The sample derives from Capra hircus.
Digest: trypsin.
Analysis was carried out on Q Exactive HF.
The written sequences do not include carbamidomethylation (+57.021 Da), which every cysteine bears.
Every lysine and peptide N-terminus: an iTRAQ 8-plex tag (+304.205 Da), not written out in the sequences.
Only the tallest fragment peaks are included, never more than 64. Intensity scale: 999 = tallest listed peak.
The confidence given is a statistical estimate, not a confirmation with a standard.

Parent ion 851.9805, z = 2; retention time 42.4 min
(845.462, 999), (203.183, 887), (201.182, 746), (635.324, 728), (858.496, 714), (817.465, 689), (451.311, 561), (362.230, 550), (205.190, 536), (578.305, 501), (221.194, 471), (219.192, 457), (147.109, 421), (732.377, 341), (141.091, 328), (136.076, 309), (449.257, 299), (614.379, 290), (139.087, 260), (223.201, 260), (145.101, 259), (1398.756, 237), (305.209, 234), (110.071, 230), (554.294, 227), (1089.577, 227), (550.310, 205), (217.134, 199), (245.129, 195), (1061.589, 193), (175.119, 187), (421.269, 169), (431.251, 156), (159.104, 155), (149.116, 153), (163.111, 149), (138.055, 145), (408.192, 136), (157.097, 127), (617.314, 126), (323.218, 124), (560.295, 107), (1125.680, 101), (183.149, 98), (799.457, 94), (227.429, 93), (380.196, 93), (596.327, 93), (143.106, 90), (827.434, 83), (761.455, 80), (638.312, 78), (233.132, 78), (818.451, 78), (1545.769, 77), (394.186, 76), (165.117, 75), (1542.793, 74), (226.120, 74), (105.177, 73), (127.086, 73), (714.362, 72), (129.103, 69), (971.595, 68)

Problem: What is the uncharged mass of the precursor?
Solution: 1701.946 Da [(m/z − 1.00728) × 2].

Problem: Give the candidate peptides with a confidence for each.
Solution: {"GSEGPLPFYK": "99%"}

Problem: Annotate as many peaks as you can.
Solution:
845.462  b6
635.324  b4
858.496  y4
817.465  a6
451.311  y1
362.230  b1
578.305  b3
732.377  b5
136.076  immonium Y
449.257  b2
614.379  y2
305.209  cleaved tag
1089.577  b8
550.310  a3
1061.589  a8
421.269  a2
431.251  b2-H2O
408.192  int PFY
617.314  b4-H2O
560.295  b3-H2O
827.434  b6-H2O
761.455  y3
714.362  b5-H2O
971.595  y5